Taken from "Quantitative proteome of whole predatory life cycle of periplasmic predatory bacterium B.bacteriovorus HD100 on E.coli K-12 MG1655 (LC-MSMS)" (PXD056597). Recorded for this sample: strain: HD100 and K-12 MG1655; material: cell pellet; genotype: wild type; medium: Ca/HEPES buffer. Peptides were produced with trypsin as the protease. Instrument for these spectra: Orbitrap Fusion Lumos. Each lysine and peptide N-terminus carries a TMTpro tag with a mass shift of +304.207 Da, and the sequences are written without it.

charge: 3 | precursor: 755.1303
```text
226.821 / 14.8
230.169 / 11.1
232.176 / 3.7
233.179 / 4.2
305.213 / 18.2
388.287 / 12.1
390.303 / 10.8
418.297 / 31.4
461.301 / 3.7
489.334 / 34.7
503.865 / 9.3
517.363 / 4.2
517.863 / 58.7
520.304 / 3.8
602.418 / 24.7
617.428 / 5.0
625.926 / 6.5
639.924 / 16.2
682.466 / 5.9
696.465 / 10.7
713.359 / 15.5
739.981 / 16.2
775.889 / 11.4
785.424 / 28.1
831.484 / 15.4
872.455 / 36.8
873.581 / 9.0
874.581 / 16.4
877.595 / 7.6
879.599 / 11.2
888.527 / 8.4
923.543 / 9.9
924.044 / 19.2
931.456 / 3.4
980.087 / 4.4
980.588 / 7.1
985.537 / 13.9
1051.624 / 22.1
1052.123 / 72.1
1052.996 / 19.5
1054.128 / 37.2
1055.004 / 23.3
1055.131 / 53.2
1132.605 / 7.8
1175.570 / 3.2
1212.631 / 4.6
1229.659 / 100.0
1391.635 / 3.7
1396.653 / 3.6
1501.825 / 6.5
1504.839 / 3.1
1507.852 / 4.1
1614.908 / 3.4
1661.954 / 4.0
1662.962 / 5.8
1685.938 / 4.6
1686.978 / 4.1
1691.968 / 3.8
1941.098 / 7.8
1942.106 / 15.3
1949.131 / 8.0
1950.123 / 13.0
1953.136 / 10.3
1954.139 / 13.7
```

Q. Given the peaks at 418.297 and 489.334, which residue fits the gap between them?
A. Measured gap 71.037 versus residue mass 71.037: a match to alanine (A).

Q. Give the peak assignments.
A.
  785.424 y7
  872.455 y8
  985.537 y9
  1132.605 y10
  1229.659 y11
  1661.954 y12
  831.484 y12^2
  923.543 y14^2
  418.297 b1
  489.334 b2
  602.418 b3
  517.863 b4^2
  639.924 b6^2
  696.465 b7^2
  739.981 b8^2
  1212.631 y11-NH3
  980.087 b13-NH3^2
  390.303 a1
  617.428 int. AIK
  305.213 intact tag
  924.044 y14^2 13C
  980.588 b13-NH3^2 13C
  1662.962 y12 13C

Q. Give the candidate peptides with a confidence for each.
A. {"LAIKPFISPASNQIR": "very high"}

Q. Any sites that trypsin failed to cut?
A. Missed sites: 0.

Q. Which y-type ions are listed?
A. y7, y8, y9, y10, y11, y12 and y14.

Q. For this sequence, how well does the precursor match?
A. Error in ppm: -0.8 (calculated m/z 755.1309).